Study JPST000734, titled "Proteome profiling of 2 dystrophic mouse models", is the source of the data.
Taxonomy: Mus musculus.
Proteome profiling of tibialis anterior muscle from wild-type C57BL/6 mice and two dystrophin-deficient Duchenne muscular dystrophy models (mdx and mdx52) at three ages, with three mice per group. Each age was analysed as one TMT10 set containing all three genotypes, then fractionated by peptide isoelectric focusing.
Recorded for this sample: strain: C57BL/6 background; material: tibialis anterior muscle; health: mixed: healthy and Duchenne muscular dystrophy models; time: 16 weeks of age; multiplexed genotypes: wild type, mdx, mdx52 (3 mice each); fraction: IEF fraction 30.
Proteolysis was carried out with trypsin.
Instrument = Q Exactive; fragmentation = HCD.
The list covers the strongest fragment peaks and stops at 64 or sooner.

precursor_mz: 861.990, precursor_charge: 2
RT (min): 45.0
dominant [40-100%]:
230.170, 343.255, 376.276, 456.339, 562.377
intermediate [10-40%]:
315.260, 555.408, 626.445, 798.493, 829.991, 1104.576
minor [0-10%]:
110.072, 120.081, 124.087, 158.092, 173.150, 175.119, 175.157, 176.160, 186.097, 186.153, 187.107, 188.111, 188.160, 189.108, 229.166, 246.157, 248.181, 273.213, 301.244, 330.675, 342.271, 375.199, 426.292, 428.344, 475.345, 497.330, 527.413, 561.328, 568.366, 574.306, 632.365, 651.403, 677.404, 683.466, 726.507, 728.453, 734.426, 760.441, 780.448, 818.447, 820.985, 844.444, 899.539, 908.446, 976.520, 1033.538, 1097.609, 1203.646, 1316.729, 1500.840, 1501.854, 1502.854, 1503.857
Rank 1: (+229.16)-ILVAGDTM(+15.99)DSVK(+229.16)
Conf.: secure
Other contenders: none close
Modified residues: a TMT 6/10/11-plex tag on the N-terminus, oxidation on M8 and a TMT 6/10/11-plex tag on K12
Molecular formula: C69[13C]8H133N15[15N]2O24S
Theoretical neutral mass: 1721.9639 Da
Matched intensity: 80%
Backbone bonds with an ion: 11 of 11
Protein match: AP-2 complex subunit alpha-2 (Ap2a2, P17427)
Protein positions: 154-165
Species: Mus musculus
Observed mass: 1721.965 Da
Fragment assignments: 376.276 [y1 +K(+229.16)] | 475.345 [y2 +V] | 562.377 [y3 +S] | 677.404 [y4 +D] | 343.255 [b1 +(+229.16)-I] | 456.339 [b2 +L] | 555.408 [b3 +V] | 626.445 [b4 +A] | 683.466 [b5 +G] | 798.493 [b6 +D] | 899.539 [b7 +T] | 760.441 [y5-CH4SO] | 976.520 [y7-CH4SO] | 1033.538 [y8-CH4SO] | 1104.576 [y9-CH4SO] | 1203.646 [y10-CH4SO] | 1316.729 [y11-CH4SO] | 1097.609 [b9-CH4SO] | 315.260 [a1] | 428.344 [a2] | 527.413 [a3] | 829.991 [precursor-CH4SO 2+] | 187.107 [internal SV] | 230.170 [intact tag]